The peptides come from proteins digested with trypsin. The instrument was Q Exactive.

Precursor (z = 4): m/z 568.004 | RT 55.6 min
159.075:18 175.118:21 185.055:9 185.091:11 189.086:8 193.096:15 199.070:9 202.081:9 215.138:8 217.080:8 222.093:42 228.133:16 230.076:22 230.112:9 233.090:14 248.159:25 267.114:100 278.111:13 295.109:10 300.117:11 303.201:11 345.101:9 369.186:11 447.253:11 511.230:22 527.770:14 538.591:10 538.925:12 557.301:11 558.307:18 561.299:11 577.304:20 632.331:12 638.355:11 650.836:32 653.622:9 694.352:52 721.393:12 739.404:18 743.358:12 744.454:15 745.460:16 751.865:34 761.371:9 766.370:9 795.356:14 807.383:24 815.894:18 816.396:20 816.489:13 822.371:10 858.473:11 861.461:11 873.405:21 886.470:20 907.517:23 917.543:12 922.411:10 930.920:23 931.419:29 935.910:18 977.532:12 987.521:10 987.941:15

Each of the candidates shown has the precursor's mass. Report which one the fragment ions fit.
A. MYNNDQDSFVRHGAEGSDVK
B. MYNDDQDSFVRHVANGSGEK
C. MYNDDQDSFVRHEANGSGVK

C (MYNDDQDSFVRHEANGSGVK). Looking at matched b and y ions, we get 4 for A, 11 for B and 15 for C.

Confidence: confident, 99%
Peak labels:
303.20,y(3)
447.25,y(5)
561.30,y(6)
632.33,y(7)
761.37,y(8)
527.77,y(10)++
577.30,y(11)++
650.84,y(12)++
694.35,y(13)++
751.87,y(14)++
815.89,y(15)++
873.41,y(16)++
930.92,y(17)++
987.94,y(18)++
295.11,b(2)
743.36,y(8)-H2O
807.38,y(15)-NH3++
922.41,y(17)-NH3++
267.11,a(2)
202.08,GSG internal
230.08,ND internal
278.11,YN internal
345.10,NDD internal
816.40,y(15)++ isotope
931.42,y(17)++ isotope
Looks chimeric with: RPDLGVTFTK [z=2] - y(2) 248.16, b(3) 369.19, b(6) 638.36, b(7) 739.40, b(8) 886.47, b(9) 987.52